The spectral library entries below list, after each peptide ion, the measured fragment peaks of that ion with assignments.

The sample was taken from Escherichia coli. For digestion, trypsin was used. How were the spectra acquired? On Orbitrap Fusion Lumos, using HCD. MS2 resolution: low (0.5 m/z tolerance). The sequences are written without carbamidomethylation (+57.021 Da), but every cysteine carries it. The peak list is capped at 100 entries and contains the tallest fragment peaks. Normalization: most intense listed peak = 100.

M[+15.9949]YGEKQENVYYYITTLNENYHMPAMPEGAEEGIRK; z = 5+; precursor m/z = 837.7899
	(120.23 9)
	(129.18 18) y1-H2O
	(130.15 9)
	(136.16 100) immonium Y
	(137.24 10)
	(152.10 17)
	(169.17 13)
	(175.26 13)
	(185.22 18)
	(186.18 28)
	(187.24 20)
	(199.24 10)
	(203.20 8)
	(215.26 13)
	(227.22 10)
	(243.19 9)
	(244.18 9)
	(245.24 10)
	(249.24 19)
	(257.25 59)
	(258.25 15)
	(277.30 9)
	(283.22 16) a2
	(284.26 9)
	(298.26 12)
	(299.25 39)
	(300.22 13)
	(311.27 8) b2
	(314.27 8)
	(319.26 10)
	(325.28 14)
	(326.25 8)
	(327.22 23)
	(328.27 10)
	(342.30 13)
	(343.21 9)
	(355.27 8)
	(358.19 11)
	(370.33 24)
	(371.30 11)
	(379.29 7)
	(416.22 9) y3
	(433.31 13)
	(441.33 9)
	(473.40 10) y4
	(476.39 9)
	(484.34 8)
	(490.47 14)
	(497.32 8) b4
	(498.70 16)
	(499.49 13)
	(525.57 9)
	(526.33 8)
	(529.34 8)
	(531.39 7)
	(534.43 12)
	(539.63 8)
	(543.60 33) y10^2
	(546.34 16)
	(547.38 10)
	(548.52 18) b9^2
	(557.39 8)
	(602.42 12) y5
	(607.38 12) b5-H2O
	(621.27 8)
	(629.76 8) b10^2
	(630.51 10)
	(646.34 9)
	(658.30 9)
	(731.45 14) y6
	(775.47 10)
	(829.68 9)
	(859.56 21) y8
	(860.55 12) y8 iso1
	(903.45 9)
	(957.56 13)
	(988.60 10) y9
	(996.53 9) b8
	(1004.56 14)
	(1049.57 10)
	(1050.60 13)
	(1051.58 8)
	(1085.64 38) y10
	(1086.66 27) y10 iso1
	(1087.60 16)
	(1088.58 9)
	(1095.57 12) b9
	(1120.61 10)
	(1121.57 9)
	(1174.62 14)
	(1191.62 16)
	(1192.60 16)
	(1193.78 8)
	(1194.72 8)
	(1220.78 8)
	(1244.85 10) y22^2
	(1304.69 9)
	(1305.70 11)
	(1384.78 22) y13
	(1385.78 19) y13 iso1
Confidence in the match: secure, 99%

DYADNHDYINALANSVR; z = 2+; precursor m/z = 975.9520
	(110.19 15) immonium H
	(112.07 36)
	(120.21 21)
	(129.16 44)
	(130.15 16)
	(136.08 100) immonium Y
	(147.21 18)
	(152.13 78)
	(159.09 19)
	(171.13 15)
	(175.16 81) y1
	(186.21 15)
	(187.17 18)
	(201.11 17)
	(212.21 18)
	(213.17 15)
	(218.13 18)
	(219.10 18)
	(226.11 20)
	(229.11 22)
	(230.17 49)
	(233.24 15)
	(234.31 17)
	(235.27 15)
	(244.20 16)
	(246.19 16)
	(251.15 59) a2
	(253.17 28)
	(258.26 17)
	(274.24 16) y2
	(279.13 32) b2
	(282.22 17)
	(283.21 16)
	(284.14 18)
	(299.29 15)
	(301.16 24)
	(312.07 47)
	(313.19 22)
	(314.14 16)
	(328.28 18)
	(330.11 30)
	(332.28 28)
	(350.20 20) b3
	(365.21 15)
	(367.23 32)
	(372.24 16)
	(392.33 21)
	(410.24 21)
	(412.27 15)
	(416.22 16)
	(428.35 32)
	(430.21 16)
	(436.33 17)
	(441.27 16)
	(442.22 19)
	(458.26 19) y4-NH3
	(465.19 20) b4
	(475.42 18) y4
	(482.26 17)
	(512.24 18)
	(513.32 23)
	(529.30 19) y5-NH3
	(537.31 15)
	(540.33 43)
	(541.27 54)
	(542.38 19)
	(546.38 45) y5
	(553.17 17)
	(554.35 16)
	(560.30 34)
	(582.36 16)
	(617.31 40)
	(646.41 15)
	(659.37 40) y6
	(672.35 17)
	(686.82 28)
	(688.40 19) a6
	(716.37 42) b6
	(730.50 37) y7
	(731.52 17) y7 iso1
	(784.47 18)
	(813.31 16) b7-H2O
	(814.29 20) b7-NH3
	(827.52 15) y8-NH3
	(828.41 15)
	(831.31 36) b7
	(832.33 16) b7 iso1
	(844.49 80) y8
	(845.45 27) y8 iso1
	(855.56 18)
	(922.49 17)
	(957.58 65) y9
	(958.58 44) y9 iso1
	(966.58 16)
	(967.61 21)
	(969.65 18)
	(1120.68 81) y10
	(1121.67 35) y10 iso1
	(1235.68 79) y11
	(1236.72 43) y11 iso1
Confidence in the match: secure, 99%

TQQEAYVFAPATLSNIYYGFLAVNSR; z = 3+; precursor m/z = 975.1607
	(120.08 56) immonium F
	(129.18 27)
	(136.03 28) immonium Y
	(147.18 18)
	(152.11 17)
	(157.11 18) y1-H2O
	(168.85 17)
	(171.16 18)
	(175.07 19) y1
	(187.06 19)
	(217.07 15)
	(218.17 54)
	(230.16 16) b2
	(231.19 17)
	(235.01 25)
	(247.25 13)
	(252.15 25)
	(262.13 20) y2
	(263.14 25)
	(270.12 26)
	(275.04 13)
	(286.13 27)
	(301.23 22)
	(302.23 13)
	(304.20 14)
	(327.23 17)
	(329.15 16)
	(333.14 38)
	(334.17 12)
	(346.15 21)
	(349.14 16)
	(358.09 18) b3 or y3-H2O
	(376.21 15) y3
	(383.18 17)
	(385.91 16)
	(388.26 13)
	(401.14 13)
	(413.15 13)
	(417.35 12)
	(428.29 15)
	(430.15 17)
	(431.12 22)
	(448.19 13)
	(459.41 13)
	(461.18 16)
	(462.27 15)
	(472.29 17)
	(475.29 17) y4
	(480.28 53)
	(481.28 16)
	(486.32 13)
	(487.37 14) b4
	(488.26 13)
	(500.19 13)
	(520.32 13)
	(530.10 14)
	(540.26 12) b5-H2O
	(542.36 14)
	(546.26 40) y5
	(547.27 14) y5 iso1
	(558.35 20) b5
	(560.13 14)
	(564.35 15)
	(566.25 22)
	(567.24 20)
	(579.34 20)
	(584.33 12)
	(659.36 24) y6
	(666.33 27)
	(667.37 14)
	(697.34 22)
	(698.32 12)
	(710.34 15)
	(721.30 22) b6
	(767.46 37)
	(768.36 17)
	(794.23 15)
	(806.48 15) y7
	(816.51 12)
	(843.43 18)
	(863.49 50) y8
	(864.52 21) y8 iso1
	(879.51 14)
	(893.58 14)
	(927.45 80)
	(928.46 38)
	(950.41 14) b8-NH3
	(1026.54 100) y9
	(1027.58 45) y9 iso1
	(1028.43 14)
	(1031.54 18)
	(1038.58 12) b9
	(1049.57 19)
	(1189.69 75) y10 or b21^2
	(1190.69 48)
	(1191.66 18)
	(1212.52 29)
	(1213.60 15)
	(1326.71 12)
	(1503.86 13) y13
Confidence in the match: secure, 99%

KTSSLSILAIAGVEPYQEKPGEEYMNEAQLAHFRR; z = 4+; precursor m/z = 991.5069
	(129.11 35)
	(136.06 18) immonium Y
	(152.04 8)
	(157.14 9) y1-H2O
	(175.13 19) y1
	(185.22 9)
	(201.20 7)
	(212.25 7) b2-H2O
	(227.20 7)
	(228.29 7)
	(230.11 7) b2
	(233.21 8)
	(240.18 8)
	(258.20 10)
	(261.23 9)
	(279.20 16)
	(298.21 11)
	(299.26 8)
	(313.25 7) y2-H2O
	(314.22 8) y2-NH3
	(357.20 9)
	(368.25 6)
	(384.18 6)
	(385.20 10)
	(389.29 14)
	(415.59 6)
	(439.25 6)
	(440.37 6)
	(451.25 7)
	(452.07 9)
	(499.54 11)
	(500.44 6)
	(501.35 7)
	(514.33 8)
	(517.34 7) b5
	(518.20 11)
	(585.35 6)
	(586.35 7) b6-H2O
	(604.39 6) b6
	(643.38 6)
	(646.37 9)
	(689.57 6)
	(699.44 6)
	(717.49 13) b7
	(718.38 6) b7 iso1
	(768.53 7) y12^2
	(770.58 6)
	(772.47 8)
	(773.42 9)
	(830.65 10) b8
	(831.63 6) b8 iso1
	(833.00 13) y20^3 or y13^2
	(865.72 22)
	(866.54 6)
	(901.62 24) b9
	(902.72 28)
	(925.76 6)
	(926.72 7)
	(954.92 7)
	(960.58 9)
	(961.40 7)
	(966.56 16)
	(967.65 7)
	(969.59 6)
	(974.75 100) y16^2
	(975.63 64)
	(976.61 8)
	(983.76 8)
	(1014.80 8) b10
	(1015.70 7)
	(1030.06 11)
	(1031.08 7)
	(1038.80 24) y17^2
	(1039.53 10)
	(1040.19 8)
	(1086.81 8)
	(1094.82 9)
	(1103.36 25) y18^2
	(1104.24 11)
	(1142.72 10) b12
	(1143.81 7) b12 iso1
	(1150.63 6)
	(1158.83 10)
	(1159.73 7)
	(1167.32 16) y19^2
	(1168.21 13)
	(1241.85 6)
	(1248.90 9) y20^2
	(1249.65 9)
	(1289.35 10)
	(1297.50 58) y21^2
	(1298.31 35)
	(1299.22 10)
	(1353.01 8)
	(1361.97 7)
	(1362.90 7)
	(1440.03 8)
	(1441.06 8)
	(1475.57 6)
	(1476.39 6)
Confidence in the match: secure, 99%

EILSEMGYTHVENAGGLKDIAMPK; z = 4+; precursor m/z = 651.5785
	(120.32 8)
	(129.28 40) y1-H2O
	(130.27 10)
	(136.26 20) immonium Y
	(147.24 13) y1
	(152.20 8)
	(171.18 9)
	(173.30 25)
	(175.32 10)
	(183.32 20)
	(185.33 9)
	(189.26 17)
	(197.32 30)
	(198.29 7)
	(199.28 15)
	(201.22 26)
	(211.35 9)
	(215.27 100) a2
	(216.27 15)
	(217.23 30)
	(225.33 9) b2-H2O
	(226.32 22)
	(227.27 10)
	(229.24 8)
	(239.24 7)
	(243.28 29) b2
	(244.30 86) y2
	(245.27 15)
	(260.19 7)
	(300.35 8)
	(312.32 15)
	(330.27 9)
	(338.36 11)
	(375.34 12) y3
	(407.35 9)
	(428.38 7) y4-H2O
	(446.38 8) y4
	(459.32 7)
	(495.60 8)
	(515.46 7) y10^2
	(527.64 15)
	(531.44 10)
	(532.43 8)
	(551.19 8)
	(558.41 8)
	(559.44 18) y5
	(560.36 7) y5 iso1
	(561.33 18)
	(608.18 9) y12^2
	(634.74 31) y18^3
	(672.32 14)
	(673.19 12)
	(674.34 14) y6
	(678.40 32) y19^3
	(679.22 13)
	(694.44 9)
	(695.49 13) b12^2
	(696.52 7)
	(700.40 9)
	(701.29 8)
	(715.41 21)
	(721.35 9)
	(722.25 16) y14^2
	(733.50 11)
	(737.57 7)
	(750.28 18)
	(750.98 18)
	(765.49 8)
	(766.49 13)
	(767.47 7)
	(781.57 10)
	(784.72 10)
	(786.46 8)
	(787.61 7)
	(788.44 8)
	(790.77 28) y15^2
	(791.71 11)
	(801.57 7)
	(802.56 11) y7
	(832.58 11)
	(841.18 21) y16^2
	(842.15 11)
	(845.65 8)
	(851.54 8)
	(922.78 7) y17^2
	(929.57 15)
	(930.53 7)
	(951.27 27) y18^2
	(952.19 14)
	(1003.62 8)
	(1016.80 17) y19^2
	(1017.67 11)
	(1029.69 7) y10
	(1030.67 7)
	(1100.61 10) y11
	(1101.60 23)
	(1102.60 15)
	(1124.87 7) y21^2
	(1188.65 23)
	(1189.65 17)
Confidence in the match: secure, 99%